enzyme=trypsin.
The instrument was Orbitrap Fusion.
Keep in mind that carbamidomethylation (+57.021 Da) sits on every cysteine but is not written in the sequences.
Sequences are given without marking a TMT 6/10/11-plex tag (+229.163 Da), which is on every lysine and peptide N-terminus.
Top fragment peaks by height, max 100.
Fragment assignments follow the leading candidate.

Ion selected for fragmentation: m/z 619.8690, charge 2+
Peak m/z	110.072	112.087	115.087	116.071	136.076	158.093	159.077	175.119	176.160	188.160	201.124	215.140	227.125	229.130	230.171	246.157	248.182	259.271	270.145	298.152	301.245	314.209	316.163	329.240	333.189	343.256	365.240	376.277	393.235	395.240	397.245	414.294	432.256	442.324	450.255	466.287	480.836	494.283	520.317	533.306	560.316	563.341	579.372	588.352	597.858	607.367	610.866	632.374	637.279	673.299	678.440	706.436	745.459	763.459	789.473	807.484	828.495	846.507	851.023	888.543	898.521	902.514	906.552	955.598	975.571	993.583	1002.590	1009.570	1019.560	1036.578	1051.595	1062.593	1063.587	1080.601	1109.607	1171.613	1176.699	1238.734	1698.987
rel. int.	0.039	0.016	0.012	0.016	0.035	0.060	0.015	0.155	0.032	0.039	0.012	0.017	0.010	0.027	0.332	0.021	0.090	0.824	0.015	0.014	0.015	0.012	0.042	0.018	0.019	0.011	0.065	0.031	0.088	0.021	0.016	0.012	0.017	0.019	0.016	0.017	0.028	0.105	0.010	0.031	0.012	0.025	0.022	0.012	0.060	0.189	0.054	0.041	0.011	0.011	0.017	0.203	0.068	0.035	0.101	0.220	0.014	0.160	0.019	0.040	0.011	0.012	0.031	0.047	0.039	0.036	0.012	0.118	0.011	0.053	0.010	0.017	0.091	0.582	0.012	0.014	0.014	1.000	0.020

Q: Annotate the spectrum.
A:
175.119: y(1)
246.157: y(2)
333.189: y(3)
432.256: y(4)
533.306: y(5)
632.374: y(6)
745.459: y(7)
846.507: y(8)
393.235: b(1)
494.283: b(2)
607.367: b(3)
706.436: b(4)
807.484: b(5)
906.552: b(6)
993.583: b(7)
158.093: y(1)-17
229.130: y(2)-17
316.163: y(3)-17
828.495: y(8)-18
789.473: b(5)-18
888.543: b(6)-18
975.571: b(7)-18
365.240: a(1)
466.287: a(2)
579.372: a(3)
678.440: a(4)
610.866: p-18^2+
1238.734: p
314.209: internal-TLV
112.087: Imm-R-17
136.076: Imm-Y
230.171: tag ion

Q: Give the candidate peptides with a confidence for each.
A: YTLVTVSAR
Probability: 99%

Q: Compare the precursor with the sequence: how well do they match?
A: The error is +0.1 ppm, given a calculated m/z of 619.8689.